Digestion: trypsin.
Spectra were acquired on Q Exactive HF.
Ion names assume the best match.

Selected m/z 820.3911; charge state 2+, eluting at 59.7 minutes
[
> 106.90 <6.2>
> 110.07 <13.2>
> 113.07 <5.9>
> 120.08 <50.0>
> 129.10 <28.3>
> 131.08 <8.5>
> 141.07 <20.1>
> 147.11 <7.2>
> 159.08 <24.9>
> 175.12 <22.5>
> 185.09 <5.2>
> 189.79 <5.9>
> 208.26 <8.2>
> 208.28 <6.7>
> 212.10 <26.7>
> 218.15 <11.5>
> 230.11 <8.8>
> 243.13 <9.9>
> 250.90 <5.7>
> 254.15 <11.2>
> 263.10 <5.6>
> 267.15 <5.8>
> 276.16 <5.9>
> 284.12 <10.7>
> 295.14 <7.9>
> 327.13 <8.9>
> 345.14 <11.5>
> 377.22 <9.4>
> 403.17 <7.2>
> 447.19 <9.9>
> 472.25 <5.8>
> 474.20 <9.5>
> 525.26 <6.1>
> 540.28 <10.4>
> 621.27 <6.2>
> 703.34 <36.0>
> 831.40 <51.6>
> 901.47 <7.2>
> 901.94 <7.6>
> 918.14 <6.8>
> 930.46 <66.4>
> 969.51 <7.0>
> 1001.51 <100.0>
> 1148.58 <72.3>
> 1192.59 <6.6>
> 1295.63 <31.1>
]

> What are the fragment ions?
immonium F (120.08), a2 (131.08), b2-H2O (141.07), b2 (159.08), y1 (175.12), b3-H2O (212.10), b3 (230.11), int. DF (263.10), int. FF (295.14), b4-H2O (327.13), b4 (345.14), y3 (377.22), b5-H2O (474.20), y4 (540.28), b6-H2O (621.27), y5 (703.34), y6 (831.40), y7 (930.46), y8 (1001.51), y9 (1148.58), y10 (1295.63)

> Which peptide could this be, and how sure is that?
GTADFFAVQYYTTR, secure

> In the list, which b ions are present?
b2, b3 and b4.

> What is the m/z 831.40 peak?
Identity of m/z 831.40: y6 - the last 6 residues (QYYTTR), charge 1+.